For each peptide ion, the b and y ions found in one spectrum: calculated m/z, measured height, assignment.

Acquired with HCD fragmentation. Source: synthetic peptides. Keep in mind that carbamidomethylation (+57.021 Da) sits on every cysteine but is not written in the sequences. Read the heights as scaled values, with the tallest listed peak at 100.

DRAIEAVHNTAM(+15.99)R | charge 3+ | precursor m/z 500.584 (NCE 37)
175.119 24 y1
272.135 7 b2
293.153 4 b5++
328.672 3 b6++
343.172 4 b3
373.174 27 y6++
393.191 5 y3
422.708 1 y7++
446.735 21 b8++
456.257 16 b4
494.239 15 y4
503.757 17 b9++
554.281 8 b10++
579.290 1 y10++
585.299 68 b5
589.799 4 b11++
608.282 35 y5
656.336 100 b6
663.317 3 b12++
745.341 9 y6
755.405 97 b7
892.464 3 b8

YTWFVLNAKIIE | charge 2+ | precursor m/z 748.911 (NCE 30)
148.060 83 y1
261.145 92 y2
265.118 45 b2
451.198 27 b3
502.324 30 y4
573.361 19 y5
598.266 26 b4
687.404 46 y6
697.334 24 b5
800.488 89 y7
899.556 100 y8
995.499 20 b8
1046.625 52 y9
1123.594 14 b9
1232.704 20 y10
1236.678 59 b10

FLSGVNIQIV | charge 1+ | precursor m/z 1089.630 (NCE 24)
359.229 7 y3
405.213 1 b4
472.313 2 y4
504.282 11 b5
586.356 14 y5
618.325 27 b6
685.424 2 y6
731.409 89 b7
742.446 4 y7
829.478 13 y8
859.467 76 b8
972.551 100 b9

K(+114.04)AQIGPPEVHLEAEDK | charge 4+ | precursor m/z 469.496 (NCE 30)
147.113 16 y1
221.624 4 b3++
262.140 22 y2
278.166 1 b4++
306.677 2 b5++
314.182 29 b2
389.528 3 y10+++
391.182 3 y3
421.206 5 y7++
421.879 19 y11+++
442.241 91 b3
462.219 10 y4
470.740 7 y8++
535.262 4 y9++
555.325 6 b4
583.788 100 y10++
591.262 12 y5
612.346 23 b5
632.314 91 y11++
660.825 40 y12++
704.346 14 y6
717.367 5 y13++
841.405 21 y7
940.473 10 y8
1069.516 5 y9
1166.569 22 y10

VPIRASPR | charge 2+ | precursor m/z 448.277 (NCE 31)
175.119 52 y1
197.128 24 b2
272.172 14 y2
293.675 10 y5++
350.217 14 y6++
359.204 10 y3
398.743 100 y7++
430.241 48 y4
466.314 17 b4
537.351 3 b5
586.342 3 y5
624.383 28 b6
699.426 3 y6
721.436 10 b7
796.479 7 y7

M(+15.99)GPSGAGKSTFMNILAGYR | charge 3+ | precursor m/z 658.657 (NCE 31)
175.119 20 y1
205.064 5 b2
395.204 25 y3
466.241 59 y4
579.325 100 y5
641.781 4 b13++
692.409 23 y6
698.323 3 b14++
793.411 10 y15++
806.452 41 y7
836.927 8 y16++
885.454 14 y17++
937.492 11 y8
1037.472 3 b11
1084.561 10 y9
1272.641 5 y11

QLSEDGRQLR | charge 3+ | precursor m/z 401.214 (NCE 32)
175.119 17 y1
242.150 1 b2
286.685 1 y4++
315.196 95 y5++
372.709 35 y6++
437.230 20 y7++
480.746 100 y8++
514.262 2 b9++
537.289 10 y9++
786.374 3 b7